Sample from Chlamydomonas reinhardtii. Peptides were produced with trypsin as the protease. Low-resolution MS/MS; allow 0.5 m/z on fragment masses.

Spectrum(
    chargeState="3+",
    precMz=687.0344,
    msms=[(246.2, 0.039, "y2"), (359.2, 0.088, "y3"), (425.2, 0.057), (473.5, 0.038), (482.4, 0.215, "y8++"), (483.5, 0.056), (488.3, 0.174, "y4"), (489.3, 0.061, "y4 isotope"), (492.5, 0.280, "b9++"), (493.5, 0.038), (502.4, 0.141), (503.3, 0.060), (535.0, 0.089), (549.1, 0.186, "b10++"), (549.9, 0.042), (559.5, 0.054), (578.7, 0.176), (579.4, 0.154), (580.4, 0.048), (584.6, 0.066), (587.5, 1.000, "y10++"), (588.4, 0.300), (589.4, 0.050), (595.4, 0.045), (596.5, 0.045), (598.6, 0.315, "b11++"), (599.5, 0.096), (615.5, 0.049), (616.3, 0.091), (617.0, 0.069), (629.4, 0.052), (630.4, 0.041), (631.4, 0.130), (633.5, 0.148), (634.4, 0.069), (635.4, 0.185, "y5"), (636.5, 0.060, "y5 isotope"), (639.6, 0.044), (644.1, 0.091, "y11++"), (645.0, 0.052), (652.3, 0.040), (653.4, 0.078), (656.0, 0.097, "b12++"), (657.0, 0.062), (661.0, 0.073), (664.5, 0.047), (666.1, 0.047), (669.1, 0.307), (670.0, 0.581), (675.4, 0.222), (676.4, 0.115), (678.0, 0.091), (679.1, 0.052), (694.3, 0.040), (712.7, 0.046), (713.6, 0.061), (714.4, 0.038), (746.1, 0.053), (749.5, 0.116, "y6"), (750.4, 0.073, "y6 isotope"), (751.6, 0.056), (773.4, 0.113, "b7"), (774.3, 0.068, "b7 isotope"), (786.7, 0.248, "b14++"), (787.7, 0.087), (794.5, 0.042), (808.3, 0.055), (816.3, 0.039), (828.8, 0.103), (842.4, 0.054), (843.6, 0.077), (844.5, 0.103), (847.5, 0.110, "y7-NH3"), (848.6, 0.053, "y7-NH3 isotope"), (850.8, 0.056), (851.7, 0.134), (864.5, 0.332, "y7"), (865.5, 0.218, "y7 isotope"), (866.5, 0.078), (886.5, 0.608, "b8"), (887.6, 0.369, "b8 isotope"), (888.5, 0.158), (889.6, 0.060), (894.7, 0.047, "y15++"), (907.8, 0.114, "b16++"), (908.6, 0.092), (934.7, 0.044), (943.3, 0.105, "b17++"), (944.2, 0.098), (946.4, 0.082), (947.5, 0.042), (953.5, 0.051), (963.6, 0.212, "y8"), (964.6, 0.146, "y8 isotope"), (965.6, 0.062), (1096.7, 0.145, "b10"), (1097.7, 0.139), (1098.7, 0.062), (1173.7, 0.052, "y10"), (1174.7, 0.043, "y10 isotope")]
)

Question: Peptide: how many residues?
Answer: 18 residues long.

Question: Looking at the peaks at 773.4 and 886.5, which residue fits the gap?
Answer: The residue mass of leucine or isoleucine (L/I) is 113.1, which matches the gap of 113.1.

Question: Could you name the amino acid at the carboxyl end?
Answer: Arginine, R.

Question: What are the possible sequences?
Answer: GDVIKEMLPIVDNFELAR
Confidence: very strong
Could also be: -

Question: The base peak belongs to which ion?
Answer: m/z 587.5 is identified as y10++, representing the last 10 residues (PIVDNFELAR), charge 2+.

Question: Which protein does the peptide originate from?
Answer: GrpE protein homolog (CGE1, Q945T1), residues 144 to 161.

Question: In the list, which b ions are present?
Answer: b7, b8, b9, b10, b11, b12, b14, b16 and b17.

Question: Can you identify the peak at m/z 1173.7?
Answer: You are looking at y10 at m/z 1173.7, which corresponds to the last 10 residues (PIVDNFELAR), charge 1+.